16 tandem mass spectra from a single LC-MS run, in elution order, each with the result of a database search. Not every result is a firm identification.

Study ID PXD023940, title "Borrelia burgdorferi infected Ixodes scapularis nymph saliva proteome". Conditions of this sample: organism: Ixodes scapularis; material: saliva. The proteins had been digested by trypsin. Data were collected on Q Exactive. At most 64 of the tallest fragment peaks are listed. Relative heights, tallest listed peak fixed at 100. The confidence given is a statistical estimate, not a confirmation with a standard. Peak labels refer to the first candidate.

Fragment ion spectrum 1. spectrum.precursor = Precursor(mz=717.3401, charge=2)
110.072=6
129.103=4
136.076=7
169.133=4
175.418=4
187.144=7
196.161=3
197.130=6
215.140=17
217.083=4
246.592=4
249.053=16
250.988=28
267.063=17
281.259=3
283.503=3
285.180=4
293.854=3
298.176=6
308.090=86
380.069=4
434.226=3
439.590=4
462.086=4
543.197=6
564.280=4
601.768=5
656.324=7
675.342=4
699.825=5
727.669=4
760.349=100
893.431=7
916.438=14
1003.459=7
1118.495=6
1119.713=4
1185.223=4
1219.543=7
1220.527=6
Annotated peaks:
y4	434.23
y7	760.35
y9	916.44
y11	1118.50
y12	1219.54
b2	215.14
y1-H2O	129.10
y12-NH3^2+	601.77
b2-H2O	197.13
b3-H2O	298.18
b7-H2O	656.32
a2	187.14
int. TD	217.08
Peptide matches:
  LTTDSGVPNDTDAK 90%
Cleavages seen: 5 of 13

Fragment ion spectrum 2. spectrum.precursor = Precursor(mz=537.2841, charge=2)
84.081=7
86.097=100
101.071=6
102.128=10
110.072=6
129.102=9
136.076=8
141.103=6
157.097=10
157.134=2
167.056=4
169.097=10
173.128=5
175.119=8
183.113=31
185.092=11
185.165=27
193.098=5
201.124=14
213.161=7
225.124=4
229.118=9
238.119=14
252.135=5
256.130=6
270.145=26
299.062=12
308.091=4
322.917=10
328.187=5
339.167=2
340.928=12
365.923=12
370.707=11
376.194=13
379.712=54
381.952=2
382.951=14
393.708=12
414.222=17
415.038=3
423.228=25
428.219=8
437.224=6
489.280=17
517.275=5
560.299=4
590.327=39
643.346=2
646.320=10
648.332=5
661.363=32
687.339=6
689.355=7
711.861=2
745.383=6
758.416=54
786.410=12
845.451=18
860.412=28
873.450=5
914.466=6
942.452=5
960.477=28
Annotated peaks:
y1	175.12
y5	517.28
y6	646.32
y7	745.38
y8	860.41
b2	213.16
b3	328.19
a2	185.17
int. TGP-H2O	238.12
int. TGP	256.13
L/I immonium	86.10
Peptide matches:
  VIDVESTGPR picked at isotope +1 50%
  LDIQDINSR 15%
  none of these 35%
Different peptides fit this precursor.

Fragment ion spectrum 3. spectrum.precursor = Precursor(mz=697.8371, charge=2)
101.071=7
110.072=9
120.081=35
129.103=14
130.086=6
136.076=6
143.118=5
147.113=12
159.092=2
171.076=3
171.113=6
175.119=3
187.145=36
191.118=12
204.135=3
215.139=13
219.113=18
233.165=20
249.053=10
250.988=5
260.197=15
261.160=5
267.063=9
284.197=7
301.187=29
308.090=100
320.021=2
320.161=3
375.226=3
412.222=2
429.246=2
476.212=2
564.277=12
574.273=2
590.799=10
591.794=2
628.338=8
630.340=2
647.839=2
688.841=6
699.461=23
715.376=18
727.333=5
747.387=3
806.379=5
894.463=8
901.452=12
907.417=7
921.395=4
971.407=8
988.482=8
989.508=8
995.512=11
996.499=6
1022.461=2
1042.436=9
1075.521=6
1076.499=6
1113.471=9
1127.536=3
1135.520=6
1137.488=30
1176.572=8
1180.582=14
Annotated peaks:
y1	147.11
y2	204.14
y3	301.19
y4	429.25
y6	628.34
y7	715.38
y8	901.45
y9	988.48
y10	1075.52
y11	1176.57
b2	219.11
b3	320.16
y1-H2O	129.10
y1-NH3	130.09
y4-NH3	412.22
b5-H2O	476.21
a2	191.12
precursor-H2O^2+	688.84
Q immonium	101.07
F immonium	120.08
W immonium	159.09
Peptide matches:
  FATSSWSAQQPGK 99%
Cleavages seen: 10 of 12; Protein: Secreted cystatin, putative (8053082, B7PKZ0)

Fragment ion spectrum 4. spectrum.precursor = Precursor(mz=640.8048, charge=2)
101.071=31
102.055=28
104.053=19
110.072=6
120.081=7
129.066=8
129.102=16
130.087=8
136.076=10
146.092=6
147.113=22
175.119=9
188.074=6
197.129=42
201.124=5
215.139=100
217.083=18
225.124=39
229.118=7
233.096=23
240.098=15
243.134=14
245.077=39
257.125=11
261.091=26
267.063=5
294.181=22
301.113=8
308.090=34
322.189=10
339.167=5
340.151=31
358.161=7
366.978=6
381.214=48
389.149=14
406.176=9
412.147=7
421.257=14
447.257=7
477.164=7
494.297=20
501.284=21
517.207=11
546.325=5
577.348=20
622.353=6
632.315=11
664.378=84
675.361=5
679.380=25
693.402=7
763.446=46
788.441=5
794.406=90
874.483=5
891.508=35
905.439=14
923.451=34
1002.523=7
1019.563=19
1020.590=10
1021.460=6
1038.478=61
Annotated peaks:
y1	147.11
y2	294.18
y3	381.21
y4	494.30
y5	622.35
y6	679.38
y7	794.41
y8	923.45
y9	1038.48
b2	243.13
b3	358.16
y1-H2O	129.10
y1-NH3	130.09
y8-H2O	905.44
y9-NH3	1021.46
b2-H2O	225.12
b3-H2O	340.15
a1	102.06
a2	215.14
int. LS	201.12
int. DE-CO	217.08
int. LD	229.12
int. DE	245.08
int. N[Deamidated]GQ	301.11
Q immonium	101.07
F immonium	120.08
Peptide matches:
  ELDEN[Deamidated]GQLSFK 99%
Cleavages seen: 9 of 10

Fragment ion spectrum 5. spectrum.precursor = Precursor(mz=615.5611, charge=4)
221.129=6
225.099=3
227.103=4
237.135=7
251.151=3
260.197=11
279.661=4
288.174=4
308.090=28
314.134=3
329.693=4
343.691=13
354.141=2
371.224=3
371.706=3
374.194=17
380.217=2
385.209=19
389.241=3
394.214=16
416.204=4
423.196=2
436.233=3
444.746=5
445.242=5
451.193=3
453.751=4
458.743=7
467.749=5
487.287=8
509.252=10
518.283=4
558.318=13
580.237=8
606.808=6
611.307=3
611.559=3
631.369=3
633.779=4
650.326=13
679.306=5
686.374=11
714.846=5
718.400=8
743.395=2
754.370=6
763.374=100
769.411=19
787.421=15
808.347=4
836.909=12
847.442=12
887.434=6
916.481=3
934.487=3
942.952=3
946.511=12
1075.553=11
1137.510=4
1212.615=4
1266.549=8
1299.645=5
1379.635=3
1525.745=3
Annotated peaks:
y2	260.20
y3	389.24
y4	518.28
y5	631.37
y6	718.40
y7	847.44
y8	946.51
y9	1075.55
y10	1212.62
y10^2+	606.81
y11	1299.65
y11^2+	650.33
y12^2+	714.85
y13	1525.75
y13^2+	763.37
y13^3+	509.25
y14^2+	836.91
y15^2+	887.43
b2	237.14
b3	374.19
b5	558.32
b5^2+	279.66
b6	686.37
b6^2+	343.69
b7	787.42
b7^2+	394.21
b8	934.49
b8^2+	467.75
y13-H2O^2+	754.37
y16-NH3^2+	942.95
b7-H2O	769.41
b7-H2O^2+	385.21
b8-H2O	916.48
b8-H2O^2+	458.74
precursor-NH3^4+	611.31
int. SH	225.10
int. PE	227.10
int. HI	251.15
int. PES	314.13
int. ESH	354.14
int. PESH	451.19
int. PESHE	580.24
int. PESHEV	679.31
precursor-NH3^4+ M+1	611.56
Peptide matches:
  VHHIAQTFPESHEVESLEELK 75%
  none of these 25%

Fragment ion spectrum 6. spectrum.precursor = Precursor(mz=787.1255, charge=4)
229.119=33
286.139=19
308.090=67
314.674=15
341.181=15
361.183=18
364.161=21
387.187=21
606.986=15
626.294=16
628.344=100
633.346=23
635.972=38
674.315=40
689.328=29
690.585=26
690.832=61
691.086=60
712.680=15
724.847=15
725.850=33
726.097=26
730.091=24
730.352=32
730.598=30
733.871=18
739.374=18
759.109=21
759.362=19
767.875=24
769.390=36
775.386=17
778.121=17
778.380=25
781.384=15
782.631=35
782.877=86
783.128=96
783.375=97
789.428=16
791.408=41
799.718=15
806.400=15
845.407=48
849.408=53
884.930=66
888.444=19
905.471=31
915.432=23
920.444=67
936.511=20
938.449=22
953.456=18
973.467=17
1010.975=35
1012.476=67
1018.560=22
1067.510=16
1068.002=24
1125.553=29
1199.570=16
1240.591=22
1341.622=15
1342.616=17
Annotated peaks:
y6	633.35
y7	789.43
y8	936.51
y13^2+	733.87
y14^2+	769.39
y15^2+	849.41
y16^2+	884.93
y17^2+	953.46
y17^3+	635.97
y18^2+	1010.98
y18^3+	674.32
y19^2+	1067.51
y24^3+	920.44
b2	229.12
b3	286.14
b4	387.19
b9	1012.48
b10	1125.55
b11	1240.59
b12^2+	689.33
b13^2+	724.85
y9-NH3	1018.56
precursor-H2O^4+	782.63
precursor-NH3^4+	782.88
int. PEH	364.16
int. PEHYV	626.29
int. PEHYVI	739.37
precursor-NH3^4+ M+1	783.13
precursor-NH3^4+ M+2	783.38
y19^2+ M+1	1068.00
Peptide matches:
  LDGTPEHYVIN[Deamidated]HAC[Carbamidomethyl]ATSENVFRPFGQGK 90%
Cleavages seen: 13 of 27

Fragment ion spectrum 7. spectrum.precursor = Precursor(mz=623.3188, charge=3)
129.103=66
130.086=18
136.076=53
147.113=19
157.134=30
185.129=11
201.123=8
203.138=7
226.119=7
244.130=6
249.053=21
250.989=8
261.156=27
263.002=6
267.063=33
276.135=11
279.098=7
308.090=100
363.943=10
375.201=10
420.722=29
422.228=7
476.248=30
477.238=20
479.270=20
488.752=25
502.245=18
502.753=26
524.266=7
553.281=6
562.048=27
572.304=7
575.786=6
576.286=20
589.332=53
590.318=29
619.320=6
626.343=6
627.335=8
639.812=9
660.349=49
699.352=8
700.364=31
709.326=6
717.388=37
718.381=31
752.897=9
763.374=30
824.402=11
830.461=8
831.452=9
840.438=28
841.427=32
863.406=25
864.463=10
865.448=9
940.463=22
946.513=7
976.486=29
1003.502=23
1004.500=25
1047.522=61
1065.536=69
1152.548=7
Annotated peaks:
y1	147.11
y2	261.16
y3	375.20
y4	476.25
y5	589.33
y6	717.39
y7	864.46
y12^2+	763.37
b4	479.27
b5	626.34
b7	840.44
b7^2+	420.72
b8	1003.50
b9^2+	575.79
b10^2+	639.81
y1-H2O	129.10
y1-NH3	130.09
y2-NH3	244.13
y5-NH3	572.30
y6-NH3	700.36
Y immonium	136.08
b9^2+ M+1	576.29
b8 M+1	1004.50
Peptide matches:
  KVNHFVDYFQLTNNK picked at isotope +1 85%
  none of these 15%
Cleavages seen: 11 of 14; Protein: Hemelipoglycoprotein, putative (IscW_ISCW021709, B7Q406)

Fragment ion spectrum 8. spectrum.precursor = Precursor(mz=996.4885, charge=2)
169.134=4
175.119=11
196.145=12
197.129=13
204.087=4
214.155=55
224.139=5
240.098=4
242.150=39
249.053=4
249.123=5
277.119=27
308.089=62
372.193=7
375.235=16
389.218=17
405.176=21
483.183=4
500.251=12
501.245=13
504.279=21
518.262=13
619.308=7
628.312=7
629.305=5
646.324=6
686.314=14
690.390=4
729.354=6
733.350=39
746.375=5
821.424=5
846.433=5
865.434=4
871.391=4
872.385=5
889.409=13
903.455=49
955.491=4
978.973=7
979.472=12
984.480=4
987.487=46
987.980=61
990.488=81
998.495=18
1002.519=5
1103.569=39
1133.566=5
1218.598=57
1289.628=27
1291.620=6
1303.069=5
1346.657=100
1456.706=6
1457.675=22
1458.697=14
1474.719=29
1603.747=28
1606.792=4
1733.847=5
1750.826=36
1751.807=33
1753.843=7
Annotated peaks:
y1	175.12
y3	375.24
y4	504.28
y5	619.31
y6	733.35
y7	846.43
y8	903.46
y9	990.49
y10	1103.57
y11	1218.60
y12	1289.63
y13	1346.66
y14	1474.72
y15	1603.75
y16	1750.83
b2	242.15
b3	389.22
b4	518.26
b5	646.32
b8	889.41
y14-H2O	1456.71
y14-NH3	1457.68
y14-NH3^2+	729.35
b2-H2O	224.14
b3-NH3	372.19
b4-H2O	500.25
b5-H2O	628.31
b6-NH3	686.31
b8-H2O	871.39
b8-NH3	872.39
b9-H2O	984.48
a2	214.16
precursor-H2O^2+	987.49
precursor-NH3^2+	987.98
int. FE-CO	249.12
int. FE	277.12
int. FEQ	405.18
Peptide matches:
  QIFEQGADLSGINDESLR 75%
  none of these 25%

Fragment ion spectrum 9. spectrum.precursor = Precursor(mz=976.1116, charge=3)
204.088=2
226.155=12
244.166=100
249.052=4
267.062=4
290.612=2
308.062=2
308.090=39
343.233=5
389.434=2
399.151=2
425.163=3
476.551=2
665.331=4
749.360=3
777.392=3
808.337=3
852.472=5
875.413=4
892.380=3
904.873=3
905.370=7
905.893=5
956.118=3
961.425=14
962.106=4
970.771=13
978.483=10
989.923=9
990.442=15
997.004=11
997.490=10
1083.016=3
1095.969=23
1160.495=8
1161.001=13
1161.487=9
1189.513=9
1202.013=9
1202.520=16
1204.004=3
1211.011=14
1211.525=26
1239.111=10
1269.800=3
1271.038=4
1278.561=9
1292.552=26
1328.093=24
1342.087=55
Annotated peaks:
y2	244.17
y3	343.23
y17^2+	997.00
b15^2+	904.87
b16^2+	961.43
b17^2+	989.92
b19^2+	1095.97
b20^2+	1160.50
b21^2+	1211.01
b22^2+	1292.55
b23^2+	1342.09
y2-H2O	226.16
b21-H2O^2+	1202.01
b21-NH3^2+	1202.52
int. GPDE	399.15
b20^2+ M+1	1161.00
Peptide matches:
  C[Pyro-carbamidomethyl]C[Carbamidomethyl]SESLVDRRPC[Carbamidomethyl]FSALGPDETYVPK 35%
  none of these 65%

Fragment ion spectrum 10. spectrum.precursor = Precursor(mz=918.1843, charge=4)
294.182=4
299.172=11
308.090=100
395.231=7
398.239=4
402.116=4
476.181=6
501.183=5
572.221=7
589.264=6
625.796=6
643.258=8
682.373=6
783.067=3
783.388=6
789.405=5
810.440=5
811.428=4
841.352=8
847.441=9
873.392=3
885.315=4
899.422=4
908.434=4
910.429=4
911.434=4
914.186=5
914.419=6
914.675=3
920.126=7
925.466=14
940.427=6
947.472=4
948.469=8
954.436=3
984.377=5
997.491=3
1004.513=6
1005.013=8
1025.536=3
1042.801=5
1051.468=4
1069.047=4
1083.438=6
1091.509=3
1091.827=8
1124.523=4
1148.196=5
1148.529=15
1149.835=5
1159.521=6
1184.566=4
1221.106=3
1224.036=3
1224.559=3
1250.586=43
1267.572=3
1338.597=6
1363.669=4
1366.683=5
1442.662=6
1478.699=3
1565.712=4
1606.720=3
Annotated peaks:
y2	294.18
y3	395.23
y7	810.44
y8	925.47
y10	1184.57
y13	1442.66
b3	299.17
b4	398.24
b6	682.37
y8-NH3	908.43
Peptide matches:
  NLAVFHEGKDMESQLNLHYGSNC[Carbamidomethyl]VDQSSITFK picked at isotope +1 85%
  none of these 15%
Cleavages seen: 9 of 31; Protein: Putative vitellogenin-2 (A0A4D5RGL4)

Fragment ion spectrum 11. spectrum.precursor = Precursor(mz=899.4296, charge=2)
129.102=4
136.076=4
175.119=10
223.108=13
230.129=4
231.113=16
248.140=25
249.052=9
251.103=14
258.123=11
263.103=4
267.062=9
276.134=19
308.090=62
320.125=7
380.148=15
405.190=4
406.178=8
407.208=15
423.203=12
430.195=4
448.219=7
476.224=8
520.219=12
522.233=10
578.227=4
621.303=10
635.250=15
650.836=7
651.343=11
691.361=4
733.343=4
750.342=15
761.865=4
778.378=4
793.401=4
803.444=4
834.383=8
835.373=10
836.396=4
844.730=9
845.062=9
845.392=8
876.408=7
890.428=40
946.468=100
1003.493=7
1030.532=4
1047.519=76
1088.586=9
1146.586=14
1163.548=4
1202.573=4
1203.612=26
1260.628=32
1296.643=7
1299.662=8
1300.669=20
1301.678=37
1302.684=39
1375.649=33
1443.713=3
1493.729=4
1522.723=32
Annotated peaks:
y1	175.12
y3	407.21
y4	522.23
y5	621.30
y6	750.34
y8	946.47
y9	1047.52
y10	1146.59
y11	1203.61
y12	1260.63
y13	1375.65
y14	1522.72
y14^2+	761.87
b2	276.13
b3	423.20
b2-H2O	258.12
b3-H2O	405.19
b3-NH3	406.18
b4-H2O	520.22
b5-NH3	578.23
b6-NH3	635.25
b8-H2O	834.38
a2	248.14
precursor-H2O^2+	890.43
int. FN[Deamidated]	263.10
int. FN[Deamidated]G	320.13
Peptide matches:
  QFFN[Deamidated]GGVTPVEVDTMR 90%
Cleavages seen: 12 of 15; Protein: Serpin-2, putative (8036358, B7Q5W3)

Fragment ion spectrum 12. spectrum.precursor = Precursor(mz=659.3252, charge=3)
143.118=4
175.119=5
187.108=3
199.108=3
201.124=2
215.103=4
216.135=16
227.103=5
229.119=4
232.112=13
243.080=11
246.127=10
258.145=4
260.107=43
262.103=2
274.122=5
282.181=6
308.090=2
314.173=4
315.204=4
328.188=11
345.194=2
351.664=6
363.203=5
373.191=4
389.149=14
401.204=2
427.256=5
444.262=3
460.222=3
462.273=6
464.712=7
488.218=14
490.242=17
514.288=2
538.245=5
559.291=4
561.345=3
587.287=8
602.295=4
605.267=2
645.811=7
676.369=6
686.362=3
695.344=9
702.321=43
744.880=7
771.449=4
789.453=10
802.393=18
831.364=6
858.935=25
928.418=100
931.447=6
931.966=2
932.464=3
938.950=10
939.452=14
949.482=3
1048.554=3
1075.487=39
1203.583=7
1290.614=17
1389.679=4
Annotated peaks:
y1	175.12
y3	490.24
y4	605.27
y5	702.32
y5^2+	351.66
y6	831.36
y7	928.42
y7^2+	464.71
y8	1075.49
y8^2+	538.25
y9	1203.58
y9^2+	602.30
y10	1290.61
y10^2+	645.81
y11	1389.68
y11^2+	695.34
y12^2+	744.88
y13^2+	802.39
y14^2+	858.94
y15^2+	938.95
b2	260.11
b3	373.19
b4	488.22
b5	587.29
b6	686.36
b9	1048.55
a2	232.11
a3	345.19
a4	460.22
a5	559.29
int. VS	187.11
int. PE-CO	199.11
int. LD-CO	201.12
int. DV	215.10
int. SK	216.14
int. PE	227.10
int. LD	229.12
int. C[Carbamidomethyl]L-CO	246.13
int. C[Carbamidomethyl]L	274.12
int. DVV	314.17
int. VSK	315.20
int. LDV	328.19
int. SKF	363.20
int. C[Carbamidomethyl]LD	389.15
int. DVVS	401.20
int. LDVV	427.26
int. VSKF	462.27
y15^2+ M+1	939.45
Peptide matches:
  VC[Carbamidomethyl]LDVVSKFPEPDWER 75%
  none of these 25%

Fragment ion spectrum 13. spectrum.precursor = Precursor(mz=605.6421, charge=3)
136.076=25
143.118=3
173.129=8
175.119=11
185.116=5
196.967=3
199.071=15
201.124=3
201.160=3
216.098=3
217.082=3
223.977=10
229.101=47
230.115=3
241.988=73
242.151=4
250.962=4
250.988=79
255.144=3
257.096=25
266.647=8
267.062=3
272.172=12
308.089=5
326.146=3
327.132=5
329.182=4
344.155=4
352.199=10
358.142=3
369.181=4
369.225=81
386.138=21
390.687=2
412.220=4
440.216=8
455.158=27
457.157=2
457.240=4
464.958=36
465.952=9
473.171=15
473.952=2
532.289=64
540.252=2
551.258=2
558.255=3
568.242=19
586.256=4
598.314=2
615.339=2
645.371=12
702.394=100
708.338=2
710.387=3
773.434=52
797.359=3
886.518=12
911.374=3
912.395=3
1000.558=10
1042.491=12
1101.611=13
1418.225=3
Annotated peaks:
y1	175.12
y2	272.17
y3	369.23
y3^2+	185.12
y4	532.29
y4^2+	266.65
y5	645.37
y6	702.39
y7	773.43
y8	886.52
y9	1000.56
y10	1101.61
y11^2+	615.34
b2	257.10
b3	386.14
b4	473.17
b5	586.26
b9	1042.49
y2-NH3	255.14
y3-NH3	352.20
b4-H2O	455.16
b5-H2O	568.24
b7-H2O	797.36
a2	229.10
a3	358.14
int. SI-CO	173.13
int. ES-H2O	199.07
int. SI	201.12
int. TN	216.10
int. ES	217.08
int. QT	230.12
int. IQ	242.15
int. QTN-H2O	326.15
int. SIQ	329.18
int. QTN	344.16
int. IQTN	457.24
Y immonium	136.08
Peptide matches:
  C[Pyro-carbamidomethyl]LESIQTNLAGLYPPR 75%
  none of these 25%

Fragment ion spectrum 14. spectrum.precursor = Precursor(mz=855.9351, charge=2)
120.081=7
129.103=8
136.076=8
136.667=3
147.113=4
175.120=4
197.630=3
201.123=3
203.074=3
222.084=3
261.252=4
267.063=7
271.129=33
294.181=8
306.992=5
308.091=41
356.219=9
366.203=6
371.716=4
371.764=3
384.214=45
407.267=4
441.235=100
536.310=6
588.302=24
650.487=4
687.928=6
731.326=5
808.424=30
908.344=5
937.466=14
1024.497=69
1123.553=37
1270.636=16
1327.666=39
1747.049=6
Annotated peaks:
y1	147.11
y2	294.18
y3	407.27
y4	536.31
y7	808.42
y8	937.47
y9	1024.50
y11	1270.64
y12	1327.67
b2	271.13
b3	384.21
b4	441.24
b5	588.30
y1-H2O	129.10
b3-H2O	366.20
a3	356.22
F immonium	120.08
Peptide matches:
  [Formyl]-ELIGFVSEGSQELFK 90%
Cleavages seen: 11 of 14; Protein: Putative salivary protein (8037993, Q4PN05)

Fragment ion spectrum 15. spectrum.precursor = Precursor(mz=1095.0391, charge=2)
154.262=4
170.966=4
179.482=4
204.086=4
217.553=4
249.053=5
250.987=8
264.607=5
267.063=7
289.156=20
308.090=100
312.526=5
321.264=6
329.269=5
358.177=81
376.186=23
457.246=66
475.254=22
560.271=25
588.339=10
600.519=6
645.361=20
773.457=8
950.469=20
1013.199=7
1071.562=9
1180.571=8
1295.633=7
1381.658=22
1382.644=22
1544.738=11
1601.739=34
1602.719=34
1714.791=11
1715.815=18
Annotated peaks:
y4	560.27
y7	950.47
y9	1180.57
y11	1381.66
y13	1601.74
y14	1714.79
b2	289.16
b3	376.19
b4	475.25
b5	588.34
b6	645.36
b3-H2O	358.18
b4-H2O	457.25
Peptide matches:
  [Formyl]-IFSVLGYSNMVNYISYYK 90%
Cleavages seen: 9 of 17; Protein: Putative vitellogenin-2 (A0A4D5RG15)

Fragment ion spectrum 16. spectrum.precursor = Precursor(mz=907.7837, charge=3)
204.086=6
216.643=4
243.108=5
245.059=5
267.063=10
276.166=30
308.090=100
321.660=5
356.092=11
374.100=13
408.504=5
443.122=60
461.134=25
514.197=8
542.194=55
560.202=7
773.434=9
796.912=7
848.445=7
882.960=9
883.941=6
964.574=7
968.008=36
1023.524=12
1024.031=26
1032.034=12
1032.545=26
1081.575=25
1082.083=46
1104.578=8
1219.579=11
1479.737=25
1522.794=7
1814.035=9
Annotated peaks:
y2	276.17
y10	1219.58
y12	1479.74
y13^2+	796.91
y15^2+	882.96
y17^2+	968.01
y18^2+	1032.03
y19^2+	1081.58
b2	245.06
b3	374.10
b4	461.13
b5	560.20
y18-NH3^2+	1023.52
b3-H2O	356.09
b4-H2O	443.12
b5-H2O	542.19
y18-NH3^2+ M+1	1024.03
y19^2+ M+1	1082.08
Peptide matches:
  C[Pyro-carbamidomethyl]TESVVQGIATIFLDDIKDEIDTR 40%
  none of these 60%